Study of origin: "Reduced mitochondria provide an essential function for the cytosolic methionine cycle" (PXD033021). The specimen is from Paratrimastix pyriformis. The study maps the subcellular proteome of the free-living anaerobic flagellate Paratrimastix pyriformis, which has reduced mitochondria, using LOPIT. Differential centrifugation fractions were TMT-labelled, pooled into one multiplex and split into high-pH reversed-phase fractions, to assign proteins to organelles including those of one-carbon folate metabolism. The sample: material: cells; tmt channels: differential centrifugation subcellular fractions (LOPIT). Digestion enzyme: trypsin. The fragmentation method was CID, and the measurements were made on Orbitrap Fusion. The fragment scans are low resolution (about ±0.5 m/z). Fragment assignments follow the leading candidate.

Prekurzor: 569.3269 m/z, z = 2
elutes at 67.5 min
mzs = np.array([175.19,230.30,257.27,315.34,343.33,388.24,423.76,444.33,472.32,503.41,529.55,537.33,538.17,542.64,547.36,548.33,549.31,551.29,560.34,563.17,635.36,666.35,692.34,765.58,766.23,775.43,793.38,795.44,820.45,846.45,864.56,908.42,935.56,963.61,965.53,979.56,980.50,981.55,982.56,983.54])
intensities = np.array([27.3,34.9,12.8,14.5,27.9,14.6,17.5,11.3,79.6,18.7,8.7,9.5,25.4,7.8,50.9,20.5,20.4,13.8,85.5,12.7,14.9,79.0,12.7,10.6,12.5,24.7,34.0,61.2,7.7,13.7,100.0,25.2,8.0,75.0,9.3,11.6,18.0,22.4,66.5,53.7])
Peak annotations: b6 864.56, p-H2O^2+ 560.34, b2 472.32, y6 666.35, b7 963.61, y7 795.44, b5 793.38, b1 343.33, y1 175.19, b5-H2O 775.43, y5 503.41, b3 635.36, a1 315.34, b6-H2O 846.45, y2-NH3 257.27, b4 692.34, a2 444.33, a7 935.56
Putative IDs: {"[TMT6plex]-LEYGTAVR": 0.99}
Formula: C48[13C]4H85N12[15N]O15
Calculated monoisotopic mass: 1136.6393 Da
Mass error: -0.0 ppm
Precursor neutral mass: 1136.639 Da